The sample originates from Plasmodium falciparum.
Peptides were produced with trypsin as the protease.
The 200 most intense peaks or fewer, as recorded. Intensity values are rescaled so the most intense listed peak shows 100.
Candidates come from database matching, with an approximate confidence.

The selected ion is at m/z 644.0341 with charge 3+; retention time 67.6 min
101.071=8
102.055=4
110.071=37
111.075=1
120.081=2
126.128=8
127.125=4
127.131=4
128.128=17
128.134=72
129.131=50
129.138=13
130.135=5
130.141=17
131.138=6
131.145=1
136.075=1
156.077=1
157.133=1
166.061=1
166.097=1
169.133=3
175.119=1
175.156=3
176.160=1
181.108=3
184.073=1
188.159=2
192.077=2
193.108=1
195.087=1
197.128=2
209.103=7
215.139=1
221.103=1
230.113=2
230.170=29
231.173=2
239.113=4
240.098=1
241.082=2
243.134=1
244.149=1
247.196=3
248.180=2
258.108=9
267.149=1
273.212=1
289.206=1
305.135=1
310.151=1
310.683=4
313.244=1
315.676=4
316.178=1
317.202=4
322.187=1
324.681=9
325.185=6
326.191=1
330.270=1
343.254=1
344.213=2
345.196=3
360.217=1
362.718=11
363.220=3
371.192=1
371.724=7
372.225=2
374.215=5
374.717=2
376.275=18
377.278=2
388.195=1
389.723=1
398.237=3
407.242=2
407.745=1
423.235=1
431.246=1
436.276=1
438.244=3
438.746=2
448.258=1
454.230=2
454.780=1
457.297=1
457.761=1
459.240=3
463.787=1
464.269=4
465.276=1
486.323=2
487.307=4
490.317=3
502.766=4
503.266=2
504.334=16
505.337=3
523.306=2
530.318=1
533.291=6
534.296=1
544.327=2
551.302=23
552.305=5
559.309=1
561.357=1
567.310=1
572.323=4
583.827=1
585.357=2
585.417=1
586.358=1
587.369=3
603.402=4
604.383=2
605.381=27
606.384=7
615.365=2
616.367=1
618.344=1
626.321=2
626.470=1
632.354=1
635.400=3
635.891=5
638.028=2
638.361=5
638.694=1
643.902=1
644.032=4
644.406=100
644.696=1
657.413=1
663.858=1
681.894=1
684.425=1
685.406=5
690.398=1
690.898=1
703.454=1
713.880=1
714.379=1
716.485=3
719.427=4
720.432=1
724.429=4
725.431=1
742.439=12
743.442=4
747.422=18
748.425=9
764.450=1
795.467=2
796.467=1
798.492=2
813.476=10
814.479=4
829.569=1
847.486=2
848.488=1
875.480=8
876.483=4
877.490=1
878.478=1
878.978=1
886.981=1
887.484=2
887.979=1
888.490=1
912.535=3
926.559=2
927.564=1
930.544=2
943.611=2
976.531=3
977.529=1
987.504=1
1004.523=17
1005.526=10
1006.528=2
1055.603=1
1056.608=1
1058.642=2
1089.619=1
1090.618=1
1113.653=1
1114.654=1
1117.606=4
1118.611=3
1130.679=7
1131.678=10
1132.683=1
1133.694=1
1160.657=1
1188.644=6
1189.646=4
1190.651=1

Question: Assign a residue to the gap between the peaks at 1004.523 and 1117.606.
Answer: The spacing of 113.083 matches leucine or isoleucine (L/I), whose residue mass is 113.084.

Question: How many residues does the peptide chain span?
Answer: Length: 13 residues.

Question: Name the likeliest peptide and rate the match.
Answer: (+229.16)-SFSPVQEIAHTQK(+229.16)
How sure: secure
Could also be: -

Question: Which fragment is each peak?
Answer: 101.071 immonium Q; 102.055 immonium E; 110.071 immonium H; 111.075 immonium H isotope; 120.081 immonium F; 126.128 reporter ion; 127.125 reporter ion; 127.131 reporter ion; 128.128 reporter ion; 128.134 reporter ion; 129.131 reporter ion; 129.138 reporter ion; 130.135 reporter ion; 130.141 reporter ion; 131.138 reporter ion; 131.145 reporter ion; 169.133 int. PV-CO; 181.108 int. AH-CO; 197.128 int. PV; 209.103 int. AH; 215.139 int. EI-CO; 221.103 int. HT-H2O; 230.113 int. TQ; 230.170 cleaved tag; 231.173 cleaved tag isotope; 239.113 int. HT; 240.098 int. QE-H2O; 243.134 int. EI; 258.108 int. QE; 289.206 a1; 310.151 int. AHT; 317.202 b1; 322.187 int. IAH; 325.185 int. PVQ; 326.191 int. PVQ isotope; 362.718 y4-H2O++; 363.220 y4-H2O++ isotope; 371.192 int. QEI; 371.724 y4++; 372.225 y4++ isotope; 376.275 y1; 377.278 y1 isotope; 398.237 y5-H2O++; 407.242 y5++; 407.745 y5++ isotope; 423.235 int. IAHT; 436.276 a2; 454.230 int. PVQE; 454.780 y6-H2O++; 463.787 y6++; 464.269 b2; 465.276 b2 isotope; 486.323 y2-H2O; 487.307 y2-NH3; 504.334 y2; 505.337 y2 isotope; 523.306 a3; 533.291 b3-H2O; 534.296 b3-H2O isotope; 551.302 b3; 552.305 b3 isotope; 567.310 int. PVQEI; 587.369 y3-H2O; 605.381 y3; 606.384 y3 isotope; 638.028 prec-H2O+++; 638.361 prec-NH3+++; 638.694 prec-NH3+++ isotope; 644.032 prec+++; 690.398 y10++; 690.898 y10++ isotope; 713.880 b11++; 714.379 b11++ isotope; 719.427 a5; 720.432 a5 isotope; 724.429 y4-H2O; 725.431 y4-H2O isotope; 742.439 y4; 743.442 y4 isotope; 747.422 b5; 748.425 b5 isotope; 795.467 y5-H2O; 796.467 y5-H2O isotope; 813.476 y5; 814.479 y5 isotope; 847.486 a6; 848.488 a6 isotope; 875.480 b6; 876.483 b6 isotope; 877.490 b6 2nd isotope; 926.559 y6; 927.564 y6 isotope; 976.531 a7; 977.529 a7 isotope; 987.504 b7-NH3; 1004.523 b7; 1005.526 b7 isotope; 1006.528 b7 2nd isotope; 1055.603 y7; 1056.608 y7 isotope; 1089.619 a8; 1090.618 a8 isotope; 1117.606 b8; 1118.611 b8 isotope; 1160.657 a9; 1188.644 b9; 1189.646 b9 isotope; 1190.651 b9 2nd isotope

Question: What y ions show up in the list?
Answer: y1, y2, y3, y4, y5, y6, y7 and y10.

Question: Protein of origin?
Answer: H(+)-exporting diphosphatase (VP1, O97154), residues 383 to 395.